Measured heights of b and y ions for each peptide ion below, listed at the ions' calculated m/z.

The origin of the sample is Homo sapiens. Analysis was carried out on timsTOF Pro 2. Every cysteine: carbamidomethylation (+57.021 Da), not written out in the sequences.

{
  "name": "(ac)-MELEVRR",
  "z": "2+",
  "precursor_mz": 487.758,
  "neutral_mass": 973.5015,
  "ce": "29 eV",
  "peaks": [[303.101, 20, "b2+"], [331.220, 54, "y2+"], [416.185, 42, "b3+"], [430.288, 7, "y3+"], [545.228, 31, "b4+"], [559.331, 63, "y4+"], [644.296, 56, "b5+"], [672.415, 33, "y5+"], [800.397, 100, "b6+"], [801.458, 75, "y6+"]]
}

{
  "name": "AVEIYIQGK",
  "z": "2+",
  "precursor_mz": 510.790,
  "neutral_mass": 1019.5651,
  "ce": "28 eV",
  "peaks": [[300.155, 15, "b3+"], [332.193, 12, "y3+"], [413.239, 12, "b4+"], [445.277, 21, "y4+"], [576.303, 10, "b5+"], [608.340, 100, "y5+"], [721.424, 58, "y6+"], [817.445, 8, "b7+"], [850.467, 64, "y7+"], [874.467, 6, "b8+"], [949.535, 7, "y8+"]]
}

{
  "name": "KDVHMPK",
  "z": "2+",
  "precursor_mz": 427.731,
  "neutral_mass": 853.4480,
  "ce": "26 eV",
  "peaks": [[244.166, 38, "y2+"], [343.198, 27, "b3+"], [375.206, 14, "y3+"], [480.257, 33, "b4+"], [512.265, 24, "y4+"], [611.297, 33, "b5+"], [611.333, 43, "y5+"], [708.350, 29, "b6+"], [726.360, 100, "y6+"]]
}

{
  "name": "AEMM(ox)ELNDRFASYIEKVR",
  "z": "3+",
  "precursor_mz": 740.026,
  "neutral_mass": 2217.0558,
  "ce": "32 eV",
  "peaks": [[201.087, 76, "b2+"], [404.240, 100, "y6++"], [479.163, 55, "b4+"], [483.274, 74, "y8++"], [531.325, 15, "y4+"], [553.734, 12, "b9++"], [627.268, 85, "b10++"], [634.859, 76, "y10++"], [644.409, 16, "y5+"], [662.787, 64, "b11++"], [692.373, 88, "y11++"], [706.303, 51, "b12++"], [721.290, 30, "b6+"], [749.394, 58, "y12++"], [805.936, 89, "y13++"], [807.472, 34, "y6+"], [870.457, 95, "y14++"], [894.504, 61, "y7+"], [943.975, 64, "y15++"], [972.945, 34, "b16++"], [1009.495, 32, "y16++"], [1022.479, 83, "b17++"], [1112.610, 14, "y9+"]]
}

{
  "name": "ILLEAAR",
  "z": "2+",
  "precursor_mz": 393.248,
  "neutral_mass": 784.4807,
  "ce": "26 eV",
  "peaks": [[227.175, 14, "b2+"], [246.156, 8, "y2+"], [317.193, 14, "y3+"], [446.236, 25, "y4+"], [559.320, 100, "y5+"], [672.404, 66, "y6+"]]
}

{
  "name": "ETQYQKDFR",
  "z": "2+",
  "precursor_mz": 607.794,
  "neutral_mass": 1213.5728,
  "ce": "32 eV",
  "peaks": [[322.187, 48, "y2+"], [359.156, 74, "b3+"], [437.214, 45, "y3+"], [522.219, 59, "b4+"], [565.309, 75, "y4+"], [650.278, 66, "b5+"], [693.368, 100, "y5+"], [856.431, 96, "y6+"], [893.400, 89, "b7+"], [984.490, 20, "y7+"], [1085.537, 26, "y8+"]]
}

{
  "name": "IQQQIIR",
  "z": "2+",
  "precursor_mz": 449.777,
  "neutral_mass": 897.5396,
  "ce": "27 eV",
  "peaks": [[242.150, 7, "b2+"], [288.203, 5, "y2+"], [370.208, 7, "b3+"], [401.287, 13, "y3+"], [498.267, 3, "b4+"], [529.346, 16, "y4+"], [611.351, 5, "b5+"], [657.404, 100, "y5+"], [785.463, 33, "y6+"]]
}

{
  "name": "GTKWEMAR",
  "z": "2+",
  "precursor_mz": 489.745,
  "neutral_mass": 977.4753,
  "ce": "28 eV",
  "peaks": [[246.156, 4, "y2+"], [287.171, 3, "b3+"], [377.197, 15, "y3+"], [473.251, 12, "b4+"], [506.239, 40, "y4+"], [602.293, 2, "b5+"], [692.318, 100, "y5+"], [733.334, 1, "b6+"], [804.371, 5, "b7+"], [820.413, 23, "y6+"]]
}

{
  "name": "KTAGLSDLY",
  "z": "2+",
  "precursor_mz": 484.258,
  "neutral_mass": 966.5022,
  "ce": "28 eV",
  "peaks": [[295.165, 10, "y2+"], [358.208, 6, "b4+"], [410.192, 8, "y3+"], [471.293, 9, "b5+"], [497.224, 5, "y4+"], [558.325, 8, "b6+"], [667.330, 4, "y6+"], [673.352, 100, "b7+"], [738.367, 9, "y7+"], [786.436, 59, "b8+"], [839.415, 6, "y8+"]]
}

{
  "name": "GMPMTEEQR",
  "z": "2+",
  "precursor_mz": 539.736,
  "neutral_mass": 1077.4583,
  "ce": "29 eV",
  "peaks": [[303.178, 26, "y2+"], [432.220, 21, "y3+"], [518.210, 40, "b5+"], [561.263, 18, "y4+"], [647.253, 19, "b6+"], [662.310, 100, "y5+"], [793.351, 63, "y6+"], [890.404, 63, "y7+"]]
}

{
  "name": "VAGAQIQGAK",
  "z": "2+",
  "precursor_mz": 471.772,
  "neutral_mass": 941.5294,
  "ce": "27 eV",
  "peaks": [[228.134, 7, "b3+"], [275.171, 7, "y3+"], [299.171, 5, "b4+"], [403.230, 7, "y4+"], [427.230, 5, "b5+"], [516.314, 18, "y5+"], [540.314, 4, "b6+"], [644.373, 23, "y6+"], [668.373, 3, "b7+"], [715.410, 13, "y7+"], [725.394, 1, "b8+"], [772.431, 100, "y8+"], [843.468, 54, "y9+"]]
}

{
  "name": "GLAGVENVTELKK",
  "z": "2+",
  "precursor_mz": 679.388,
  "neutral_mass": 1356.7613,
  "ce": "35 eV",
  "peaks": [[242.150, 44, "b3+"], [275.208, 71, "y2+"], [299.171, 80, "b4+"], [388.292, 47, "y3+"], [398.240, 47, "b5+"], [517.334, 58, "y4+"], [618.382, 75, "y5+"], [641.325, 16, "b7+"], [717.451, 100, "y6+"], [740.394, 80, "b8+"], [831.493, 27, "y7+"], [841.441, 13, "b9+"], [960.536, 78, "y8+"], [970.484, 53, "b10+"], [1059.604, 34, "y9+"], [1083.568, 26, "b11+"], [1116.626, 53, "y10+"], [1187.663, 12, "y11+"]]
}

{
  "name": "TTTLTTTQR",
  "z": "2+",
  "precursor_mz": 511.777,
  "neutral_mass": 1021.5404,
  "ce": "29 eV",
  "peaks": [[303.178, 4, "y2+"], [304.150, 6, "b3+"], [404.225, 13, "y3+"], [417.234, 5, "b4+"], [505.273, 35, "y4+"], [518.282, 7, "b5+"], [606.321, 100, "y5+"], [719.405, 44, "y6+"], [720.377, 4, "b7+"], [820.452, 99, "y7+"], [848.436, 3, "b8+"], [921.500, 15, "y8+"]]
}